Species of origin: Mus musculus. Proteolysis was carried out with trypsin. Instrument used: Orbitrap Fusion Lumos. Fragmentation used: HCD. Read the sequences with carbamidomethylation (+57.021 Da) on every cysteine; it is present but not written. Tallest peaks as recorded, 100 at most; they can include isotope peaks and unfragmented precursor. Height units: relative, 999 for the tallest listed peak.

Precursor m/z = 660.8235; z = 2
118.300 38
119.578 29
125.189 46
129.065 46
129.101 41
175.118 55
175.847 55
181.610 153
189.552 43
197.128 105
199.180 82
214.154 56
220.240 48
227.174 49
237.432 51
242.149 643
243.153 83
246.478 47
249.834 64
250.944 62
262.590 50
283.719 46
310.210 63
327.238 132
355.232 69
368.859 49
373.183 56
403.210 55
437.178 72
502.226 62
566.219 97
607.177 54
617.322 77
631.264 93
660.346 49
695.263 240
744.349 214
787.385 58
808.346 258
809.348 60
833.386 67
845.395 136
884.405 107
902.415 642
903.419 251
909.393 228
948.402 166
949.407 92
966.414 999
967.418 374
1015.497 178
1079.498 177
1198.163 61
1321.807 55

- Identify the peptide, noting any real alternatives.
  AGLLGTLEEM[Oxidation]RD 99%

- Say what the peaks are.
  437.178 (y3), 566.219 (y4), 695.263 (y5), 808.346 (y6), 909.393 (y7), 966.414 (y8), 1079.498 (y9), 129.065 (b2), 242.149 (b3), 355.232 (b4), 373.183 (y3-CH4SO), 502.226 (y4-CH4SO), 631.264 (y5-CH4SO), 744.349 (y6-CH4SO), 845.395 (y7-CH4SO), 902.415 (y8-CH4SO), 948.402 (y8-H2O), 1015.497 (y9-CH4SO), 214.154 (a3), 327.238 (a4), 199.180 (int(LL-CO)), 227.174 (int(LL)), 243.153 (b3 iso1), 809.348 (y6 iso1), 903.419 (y8-CH4SO iso1), 949.407 (y8-H2O iso1), 967.418 (y8 iso1)

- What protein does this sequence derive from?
  Myosin-3 (Myh3, P13541), residues 768 to 779 (shared; other genes: 1).

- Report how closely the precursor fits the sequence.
  The calculated m/z is 660.8268, so the error is -5.0 ppm.